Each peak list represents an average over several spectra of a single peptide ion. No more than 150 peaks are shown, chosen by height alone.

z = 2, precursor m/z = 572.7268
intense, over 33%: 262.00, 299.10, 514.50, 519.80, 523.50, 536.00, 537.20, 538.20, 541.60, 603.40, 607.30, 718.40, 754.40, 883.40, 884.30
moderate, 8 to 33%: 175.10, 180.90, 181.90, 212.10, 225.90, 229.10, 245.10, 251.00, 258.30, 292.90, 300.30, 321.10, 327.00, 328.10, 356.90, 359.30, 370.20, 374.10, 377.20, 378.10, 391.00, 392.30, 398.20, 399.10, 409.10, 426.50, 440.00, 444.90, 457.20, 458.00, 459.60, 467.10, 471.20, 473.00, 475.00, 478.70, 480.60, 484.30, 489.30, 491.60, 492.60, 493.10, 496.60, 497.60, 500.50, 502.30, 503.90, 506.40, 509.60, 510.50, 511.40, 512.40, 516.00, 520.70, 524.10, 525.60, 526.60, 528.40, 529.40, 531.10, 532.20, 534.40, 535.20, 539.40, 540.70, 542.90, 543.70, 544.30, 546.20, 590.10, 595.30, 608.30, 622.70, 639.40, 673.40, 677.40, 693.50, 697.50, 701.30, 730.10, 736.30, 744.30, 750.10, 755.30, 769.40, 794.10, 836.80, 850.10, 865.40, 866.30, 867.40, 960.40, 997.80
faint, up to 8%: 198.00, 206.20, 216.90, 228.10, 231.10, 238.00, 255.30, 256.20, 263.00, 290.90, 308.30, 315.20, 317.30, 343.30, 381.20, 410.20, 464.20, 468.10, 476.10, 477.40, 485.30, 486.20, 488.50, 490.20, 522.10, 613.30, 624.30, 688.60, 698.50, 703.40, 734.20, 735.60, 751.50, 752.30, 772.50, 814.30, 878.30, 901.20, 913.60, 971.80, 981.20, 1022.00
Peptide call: NM[+15.9949]EFTEDDK, 99%
Calculated monoisotopic mass: 1143.4390 Da; Intensity explained: 20%; From protein: Probable oxygen-dependent coproporphyrinogen-III oxidase (hem13, Q9UTE2); Protein positions: 234-242; Organism: Schizosaccharomyces pombe
Fragment matches:
mz,ion
245.10,b2-NH3+ or y2-NH3+
262.00,b2+ or y2+
374.10,b3-NH3+
377.20,y3+
506.40,y4+
607.30,y5+
608.30,y5+ 13C
736.30,y6-H2O+
754.40,y6+
755.30,y6+ 13C
865.40,y7-H2O+ or b7-H2O+
883.40,y7+
884.30,y7+ 13C

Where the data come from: Organism: Schizosaccharomyces pombe. The experiment used CID for fragmentation. Fragments were measured at unit resolution, so match them within 0.5 m/z.